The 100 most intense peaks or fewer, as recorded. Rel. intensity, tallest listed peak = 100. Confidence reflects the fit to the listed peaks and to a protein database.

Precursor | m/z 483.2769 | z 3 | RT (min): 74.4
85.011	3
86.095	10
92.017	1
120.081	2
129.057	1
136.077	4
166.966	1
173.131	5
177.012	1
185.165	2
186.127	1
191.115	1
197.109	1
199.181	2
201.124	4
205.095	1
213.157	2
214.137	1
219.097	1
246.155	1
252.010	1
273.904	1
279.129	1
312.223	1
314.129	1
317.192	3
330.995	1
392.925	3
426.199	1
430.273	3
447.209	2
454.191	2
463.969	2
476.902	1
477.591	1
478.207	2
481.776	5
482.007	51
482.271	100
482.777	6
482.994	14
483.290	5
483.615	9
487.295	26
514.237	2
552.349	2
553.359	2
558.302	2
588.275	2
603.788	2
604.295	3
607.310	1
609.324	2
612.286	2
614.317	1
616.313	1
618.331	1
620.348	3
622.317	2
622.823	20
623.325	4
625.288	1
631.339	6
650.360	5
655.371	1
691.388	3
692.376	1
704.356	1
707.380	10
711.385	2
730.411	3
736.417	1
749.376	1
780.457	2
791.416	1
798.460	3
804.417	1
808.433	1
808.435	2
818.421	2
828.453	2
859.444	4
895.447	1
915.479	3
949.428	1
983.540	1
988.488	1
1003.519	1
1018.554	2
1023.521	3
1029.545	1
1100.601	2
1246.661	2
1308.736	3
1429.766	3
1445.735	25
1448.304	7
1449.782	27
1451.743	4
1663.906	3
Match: VLVLGASTGYGLAAR - 0.99
Theoretical neutral mass: 1446.8195 Da
Error: -7.3 ppm
Explained intensity: 18%
Bonds covered: 11 of 14
Protein: Enoyl-[acyl-carrier-protein] reductase [NADH] (fabV, C3K5J5)
Protein positions: 44-58
Species: Pseudomonas fluorescens
Measured neutral mass: 1446.809 Da
Order not shown by the fragments: V1-L2, G5-A6, A14-R15
Marked peaks: 487.30 -> y5; 707.38 -> y7; 86.10 -> immonium L/I; 650.36 -> y6; 136.08 -> immonium Y; 317.19 -> y3; 430.27 -> y4; 1023.52 -> y11; 798.46 -> b9; 213.16 -> b2; 780.46 -> b9-H2O; 609.32 -> y13-H2O++; 553.36 -> b6; 185.17 -> a2; 1018.55 -> b11; 808.43 -> y8; 618.33 -> y13++; 312.22 -> b3; 895.45 -> y9; 246.16 -> y2; 791.42 -> y8-NH3

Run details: Species of origin: Pseudomonas fluorescens. The sample: material: cells; medium: BHI broth; time: 24 h growth; extract: whole-cell lysate, tryptic digest. Peptides were produced with trypsin as the protease. Recorded on TripleTOF 6600.